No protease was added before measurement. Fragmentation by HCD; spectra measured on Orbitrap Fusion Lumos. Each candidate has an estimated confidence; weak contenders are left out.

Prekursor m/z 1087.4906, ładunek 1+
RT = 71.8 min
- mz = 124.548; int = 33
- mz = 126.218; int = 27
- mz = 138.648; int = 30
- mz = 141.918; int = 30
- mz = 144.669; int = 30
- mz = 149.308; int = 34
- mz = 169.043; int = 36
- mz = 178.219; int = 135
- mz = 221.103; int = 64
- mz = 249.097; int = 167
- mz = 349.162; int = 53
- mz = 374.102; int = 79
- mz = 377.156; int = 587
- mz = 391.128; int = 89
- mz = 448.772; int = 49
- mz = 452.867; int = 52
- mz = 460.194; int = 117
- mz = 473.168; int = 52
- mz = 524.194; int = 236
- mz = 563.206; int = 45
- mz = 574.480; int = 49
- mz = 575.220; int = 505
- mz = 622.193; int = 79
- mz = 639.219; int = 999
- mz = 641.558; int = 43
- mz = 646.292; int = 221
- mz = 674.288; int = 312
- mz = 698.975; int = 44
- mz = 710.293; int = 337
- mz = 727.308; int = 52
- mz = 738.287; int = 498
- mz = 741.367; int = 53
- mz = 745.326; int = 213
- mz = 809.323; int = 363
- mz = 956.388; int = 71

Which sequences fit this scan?
* [Gln->pyro-Glu]-QHQM[Oxidation]DVAFL [secure]

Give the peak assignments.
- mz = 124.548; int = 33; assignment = n/a
- mz = 126.218; int = 27; assignment = n/a
- mz = 138.648; int = 30; assignment = n/a
- mz = 141.918; int = 30; assignment = n/a
- mz = 144.669; int = 30; assignment = n/a
- mz = 149.308; int = 34; assignment = n/a
- mz = 169.043; int = 36; assignment = n/a
- mz = 178.219; int = 135; assignment = n/a
- mz = 221.103; int = 64; assignment = a2
- mz = 249.097; int = 167; assignment = b2
- mz = 349.162; int = 53; assignment = a3
- mz = 374.102; int = 79; assignment = n/a
- mz = 377.156; int = 587; assignment = b3
- mz = 391.128; int = 89; assignment = int. QM[Oxidation]D
- mz = 448.772; int = 49; assignment = n/a
- mz = 452.867; int = 52; assignment = n/a
- mz = 460.194; int = 117; assignment = b4-CH4SO
- mz = 473.168; int = 52; assignment = n/a
- mz = 524.194; int = 236; assignment = b4
- mz = 563.206; int = 45; assignment = n/a
- mz = 574.480; int = 49; assignment = n/a
- mz = 575.220; int = 505; assignment = b5-CH4SO
- mz = 622.193; int = 79; assignment = b5-NH3
- mz = 639.219; int = 999; assignment = b5
- mz = 641.558; int = 43; assignment = n/a
- mz = 646.292; int = 221; assignment = n/a
- mz = 674.288; int = 312; assignment = b6-CH4SO
- mz = 698.975; int = 44; assignment = n/a
- mz = 710.293; int = 337; assignment = a6
- mz = 727.308; int = 52; assignment = n/a
- mz = 738.287; int = 498; assignment = b6
- mz = 741.367; int = 53; assignment = n/a
- mz = 745.326; int = 213; assignment = b7-CH4SO
- mz = 809.323; int = 363; assignment = b7
- mz = 956.388; int = 71; assignment = b8

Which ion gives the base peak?
The peak at m/z 639.219 is the ion b5, which here means the first 5 residues (QHQMD), charge 1+.

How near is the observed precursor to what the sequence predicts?
The calculated m/z is 1087.4877, so the error is +2.7 ppm.

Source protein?
Pyridoxal-dependent decarboxylase domain-containing protein 1 (PDXDC1, Q6P996), residues 213 to 221 (not unique: other genes encoding it, 1).

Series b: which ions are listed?
b2, b3, b4, b5, b6, b7 and b8.